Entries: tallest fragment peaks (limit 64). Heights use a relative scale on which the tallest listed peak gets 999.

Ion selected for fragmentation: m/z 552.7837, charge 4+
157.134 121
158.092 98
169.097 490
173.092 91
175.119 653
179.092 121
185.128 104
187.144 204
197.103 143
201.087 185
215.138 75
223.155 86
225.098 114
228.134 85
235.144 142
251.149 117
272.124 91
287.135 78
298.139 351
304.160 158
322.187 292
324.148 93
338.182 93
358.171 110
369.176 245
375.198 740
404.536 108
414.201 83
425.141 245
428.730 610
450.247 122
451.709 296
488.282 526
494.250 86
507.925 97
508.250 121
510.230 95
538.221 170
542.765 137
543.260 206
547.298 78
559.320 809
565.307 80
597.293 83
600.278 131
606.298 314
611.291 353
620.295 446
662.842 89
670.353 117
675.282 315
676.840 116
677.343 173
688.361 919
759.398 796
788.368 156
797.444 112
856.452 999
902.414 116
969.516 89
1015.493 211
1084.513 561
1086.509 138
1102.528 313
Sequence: DGDHIHLNLSHLPAEALAER, probability 99%
Modified residues: none; Molecular formula: C95H150N30O31; Theoretical neutral mass: 2207.1083 Da; Mass error: -1.2 ppm; Matched intensity: 82%; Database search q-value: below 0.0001; Species: Ruegeria pomeroyi; Measured neutral mass: 2207.106 Da; Order taken from the database: D1-H4
Peaks accounted for: 157.134 is int AL-CO, 158.092 is y1-NH3, 169.097 is int PA, 173.092 is int AE-CO, 175.119 is y1, 185.128 is int AL, 197.103 is int SH-CO, 201.087 is int AE, 223.155 is int HI-CO, 225.098 is int SH, 228.134 is int LN, 251.149 is int HI, 272.124 is int AEA, 287.135 is y2-NH3, 298.139 is int PAE, 304.160 is y2, 338.182 is int LSH, 358.171 is y3-NH3, 369.176 is int PAEA, 375.198 is y3, 425.141 is b4, 428.730 is y8++, 451.709 is b8++, 488.282 is y4, 508.250 is b9++, 510.230 is a5, 538.221 is b5, 542.765 is b10-H2O++, 559.320 is y5, 611.291 is b11-H2O++, 620.295 is b11++, 670.353 is y6-H2O, 675.282 is b6, 676.840 is b12++, 677.343 is b12++ isotope, 688.361 is y6, 759.398 is y7, 788.368 is b7, 856.452 is y8, 902.414 is b8, 1015.493 is b9, 1084.513 is b10-H2O, 1102.528 is b10

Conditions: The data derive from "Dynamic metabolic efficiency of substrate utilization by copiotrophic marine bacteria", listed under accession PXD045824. Species in the dataset: Alteromonas macleodii and Ruegeria pomeroyi DSS-3. Sample conditions: strain: DSS-3; material: cells; medium: acetate. Proteolytic enzyme: trypsin. The mass spectrometer used for acquisition was Orbitrap Fusion.